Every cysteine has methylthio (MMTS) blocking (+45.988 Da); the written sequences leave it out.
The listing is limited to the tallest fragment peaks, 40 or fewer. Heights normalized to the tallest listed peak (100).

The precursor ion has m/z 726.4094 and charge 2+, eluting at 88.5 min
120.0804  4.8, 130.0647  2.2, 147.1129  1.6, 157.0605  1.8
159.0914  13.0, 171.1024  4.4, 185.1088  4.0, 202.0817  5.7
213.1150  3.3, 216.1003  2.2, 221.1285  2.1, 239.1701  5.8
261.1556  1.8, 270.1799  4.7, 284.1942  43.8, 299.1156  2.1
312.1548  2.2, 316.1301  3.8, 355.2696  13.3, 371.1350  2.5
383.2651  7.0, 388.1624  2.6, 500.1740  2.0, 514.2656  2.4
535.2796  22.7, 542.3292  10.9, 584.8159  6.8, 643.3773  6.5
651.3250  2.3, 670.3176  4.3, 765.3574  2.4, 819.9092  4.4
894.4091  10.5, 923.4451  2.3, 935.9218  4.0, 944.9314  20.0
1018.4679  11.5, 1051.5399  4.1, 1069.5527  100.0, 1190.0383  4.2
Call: LGIVPEVDTPAVNK
ID confidence: 0.70
Not ruled out: another sequence or form (0.30)
Neutral mass: 1450.804 Da
Peak assignments: y1 147.1129, y2 261.1556, y10 1069.5527, y10++ 535.2796, y11++ 584.8159, b3 284.1942, b4 383.2651, y10-H2O 1051.5399, a4 355.2696, GIV internal 270.1799

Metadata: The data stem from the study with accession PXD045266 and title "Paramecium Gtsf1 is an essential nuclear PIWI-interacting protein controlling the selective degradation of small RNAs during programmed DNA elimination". The sample comes from Paramecium triaurelia. Sample conditions: strain: 51; material: whole cells; time: about 1.5 h before onset of autogamy; extract: anti-FLAG immunoprecipitation. For digestion, trypsin was used. The instrument in this experiment was LTQ Orbitrap Elite.